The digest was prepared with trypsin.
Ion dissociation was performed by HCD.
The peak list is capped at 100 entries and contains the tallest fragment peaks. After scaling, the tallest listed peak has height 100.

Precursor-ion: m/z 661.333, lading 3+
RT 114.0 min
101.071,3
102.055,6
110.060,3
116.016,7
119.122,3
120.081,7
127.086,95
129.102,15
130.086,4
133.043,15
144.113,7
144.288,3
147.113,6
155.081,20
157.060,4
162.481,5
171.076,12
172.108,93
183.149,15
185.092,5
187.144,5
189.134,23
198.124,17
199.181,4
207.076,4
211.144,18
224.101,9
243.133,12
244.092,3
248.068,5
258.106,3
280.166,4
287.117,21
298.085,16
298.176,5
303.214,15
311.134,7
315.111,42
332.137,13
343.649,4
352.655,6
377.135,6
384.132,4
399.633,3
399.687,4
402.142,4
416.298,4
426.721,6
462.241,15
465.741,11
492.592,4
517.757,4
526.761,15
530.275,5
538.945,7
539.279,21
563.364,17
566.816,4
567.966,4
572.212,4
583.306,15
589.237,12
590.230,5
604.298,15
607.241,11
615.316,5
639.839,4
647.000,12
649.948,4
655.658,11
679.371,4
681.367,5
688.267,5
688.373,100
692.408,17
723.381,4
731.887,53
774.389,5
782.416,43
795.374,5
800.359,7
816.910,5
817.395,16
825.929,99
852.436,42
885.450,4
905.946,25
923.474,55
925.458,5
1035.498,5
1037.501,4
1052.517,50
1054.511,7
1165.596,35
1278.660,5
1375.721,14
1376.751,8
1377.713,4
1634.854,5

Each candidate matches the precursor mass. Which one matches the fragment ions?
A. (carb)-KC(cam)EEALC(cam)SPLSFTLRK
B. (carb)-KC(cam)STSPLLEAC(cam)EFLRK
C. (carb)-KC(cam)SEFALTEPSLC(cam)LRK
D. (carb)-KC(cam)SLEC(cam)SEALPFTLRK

(B)

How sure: near certain, 99%
Peak assignments:
| m/z | ion |
|---|---|
| 147.113 | y1 |
| 303.214 | y2 |
| 416.298 | y3 |
| 563.364 | y4 |
| 692.408 | y5 |
| 852.436 | y6 |
| 426.721 | y6^2 |
| 923.474 | y7 |
| 462.241 | y7^2 |
| 1052.517 | y8 |
| 526.761 | y8^2 |
| 1165.596 | y9 |
| 583.306 | y9^2 |
| 639.839 | y10^2 |
| 1375.721 | y11 |
| 688.373 | y11^2 |
| 731.887 | y12^2 |
| 782.416 | y13^2 |
| 825.929 | y14^2 |
| 905.946 | y15^2 |
| 604.298 | y15^3 |
| 172.108 | b1 |
| 332.137 | b2 |
| 607.241 | b5 |
| 352.655 | b6^2 |
| 817.395 | b7 |
| 465.741 | b8^2 |
| 129.102 | y1-H2O |
| 130.086 | y1-NH3 |
| 1035.498 | y8-NH3 |
| 517.757 | y8-H2O^2 |
| 679.371 | y11-H2O^2 |
| 723.381 | y12-NH3^2 |
| 315.111 | b2-NH3 |
| 402.142 | b3-NH3 |
| 589.237 | b5-H2O |
| 590.230 | b5-NH3 |
| 343.649 | b6-H2O^2 |
| 800.359 | b7-NH3 |
| 144.113 | a1 |
| 655.658 | parent-NH3^3 |
| 183.149 | int PL-CO |
| 185.092 | int SP |
| 211.144 | int PL |
| 243.133 | int LE |
| 248.068 | int C(cam)S |
| 280.166 | int SPL-H2O |
| 298.176 | int SPL |
| 102.055 | immonium E |
| 120.081 | immonium F |
| 133.043 | immonium C(cam) |